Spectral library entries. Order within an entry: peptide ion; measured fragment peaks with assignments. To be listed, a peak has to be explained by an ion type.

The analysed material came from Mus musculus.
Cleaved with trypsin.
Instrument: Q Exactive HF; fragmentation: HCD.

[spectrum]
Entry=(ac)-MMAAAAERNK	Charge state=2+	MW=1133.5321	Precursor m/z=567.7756
# m/z,relative abundance,ion
102.055,69,imm(E)
104.053,100,imm(M)
129.102,67,y1-H2O
130.086,34,y1-NH3
147.113,79,y1
305.099,71,b2
376.136,54,b3
481.250,31,y9++
617.339,36,y5
688.372,64,y6
830.449,57,y8
Reliability: firm, 99%

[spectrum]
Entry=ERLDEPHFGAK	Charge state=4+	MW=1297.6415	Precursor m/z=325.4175
# m/z,relative abundance,ion
102.055,53,a1
110.072,71,imm(H)
112.087,19,imm(R-NH3)
120.081,51,imm(F)
129.102,69,y1-H2O
130.086,44,y1-NH3
147.113,51,y1
235.118,24,PH internal
268.140,100,b2-H2O
269.125,15,b2-NH3
275.171,23,y3
280.153,29,y5++
286.150,14,b2
328.679,70,y6++
384.195,28,y7-H2O++
385.216,13,RLD internal
422.239,44,y4
496.252,53,b4-H2O
514.265,20,b4
559.300,22,y5
656.352,13,y6
Reliability: firm, 99%